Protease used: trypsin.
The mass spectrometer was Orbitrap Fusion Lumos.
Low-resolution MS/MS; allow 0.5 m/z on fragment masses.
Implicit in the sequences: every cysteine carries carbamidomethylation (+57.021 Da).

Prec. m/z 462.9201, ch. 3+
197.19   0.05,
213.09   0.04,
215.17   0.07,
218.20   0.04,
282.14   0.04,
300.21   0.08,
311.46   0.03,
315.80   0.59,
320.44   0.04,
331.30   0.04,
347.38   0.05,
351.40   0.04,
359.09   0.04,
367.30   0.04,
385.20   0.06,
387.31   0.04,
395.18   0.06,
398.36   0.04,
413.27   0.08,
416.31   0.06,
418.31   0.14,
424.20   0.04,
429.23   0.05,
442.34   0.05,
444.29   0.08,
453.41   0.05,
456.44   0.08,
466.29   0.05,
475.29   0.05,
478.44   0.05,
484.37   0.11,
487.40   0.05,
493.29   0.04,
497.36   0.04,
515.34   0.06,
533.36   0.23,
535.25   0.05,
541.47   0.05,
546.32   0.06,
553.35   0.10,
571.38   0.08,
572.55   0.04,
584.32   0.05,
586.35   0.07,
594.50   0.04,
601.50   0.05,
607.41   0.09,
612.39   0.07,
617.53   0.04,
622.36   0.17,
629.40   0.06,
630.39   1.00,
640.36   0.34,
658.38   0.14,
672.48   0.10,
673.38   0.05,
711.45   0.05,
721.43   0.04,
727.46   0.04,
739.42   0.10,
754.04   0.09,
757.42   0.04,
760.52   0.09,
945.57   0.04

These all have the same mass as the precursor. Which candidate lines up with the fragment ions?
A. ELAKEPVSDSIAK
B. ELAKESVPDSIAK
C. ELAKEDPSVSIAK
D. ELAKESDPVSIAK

The answer is B. b and y ion matches: 9 for A, 12 for B, 9 for C and 10 for D.

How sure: 0.99
Fragment assignments: 215.17 = a2 | 218.20 = y2 | 315.80 = y6 2+ | 331.30 = y3 | 418.31 = y4 | 442.34 = b4 | 515.34 = y5-H2O | 533.36 = y5 | 553.35 = b5-H2O | 571.38 = b5 | 572.55 = b5 13C | 629.40 = y12 2+ | 630.39 = y6 | 640.36 = b6-H2O | 658.38 = b6 | 711.45 = y7-H2O | 739.42 = b7-H2O | 757.42 = b7 | 945.57 = y9